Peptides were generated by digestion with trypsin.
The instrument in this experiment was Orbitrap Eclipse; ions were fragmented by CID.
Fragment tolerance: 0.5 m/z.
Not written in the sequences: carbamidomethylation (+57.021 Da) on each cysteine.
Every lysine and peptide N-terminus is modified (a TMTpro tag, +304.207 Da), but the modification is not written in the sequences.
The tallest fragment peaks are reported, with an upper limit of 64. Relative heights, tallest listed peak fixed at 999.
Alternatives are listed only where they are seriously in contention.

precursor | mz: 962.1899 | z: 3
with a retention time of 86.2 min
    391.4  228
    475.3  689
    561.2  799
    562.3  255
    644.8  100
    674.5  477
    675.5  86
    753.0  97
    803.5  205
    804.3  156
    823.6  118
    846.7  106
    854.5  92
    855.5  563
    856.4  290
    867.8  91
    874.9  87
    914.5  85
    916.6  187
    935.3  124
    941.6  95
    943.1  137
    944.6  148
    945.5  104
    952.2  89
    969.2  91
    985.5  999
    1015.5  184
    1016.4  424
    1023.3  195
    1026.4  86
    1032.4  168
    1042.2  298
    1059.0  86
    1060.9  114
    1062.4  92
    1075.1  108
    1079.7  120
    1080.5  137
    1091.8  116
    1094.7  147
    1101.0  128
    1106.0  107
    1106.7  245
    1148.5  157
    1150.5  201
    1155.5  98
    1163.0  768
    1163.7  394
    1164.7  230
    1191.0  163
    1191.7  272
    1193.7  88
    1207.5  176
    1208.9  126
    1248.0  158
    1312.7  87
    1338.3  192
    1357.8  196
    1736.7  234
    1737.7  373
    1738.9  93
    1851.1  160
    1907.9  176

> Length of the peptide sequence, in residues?
22 residues long.

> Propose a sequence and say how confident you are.
GLPPWPQLNQLEQYLEIGLESR
Probability: 99%

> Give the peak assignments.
{"985.5": "b14²⁺", "561.2": "y5", "1163.0": "b17²⁺", "475.3": "b2", "855.5": "b5", "674.5": "y6", "856.4": "b5+i", "562.3": "y5+i", "391.4": "y3", "803.5": "y7", "916.6": "y8", "1015.5": "y17²⁺", "1207.5": "y10", "1248.0": "b19²⁺", "1079.7": "y9", "846.7": "y14²⁺", "1193.7": "b8", "1312.7": "b20²⁺", "675.5": "y6+i"}

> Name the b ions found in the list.
b2, b5, b8, b14, b17, b19 and b20.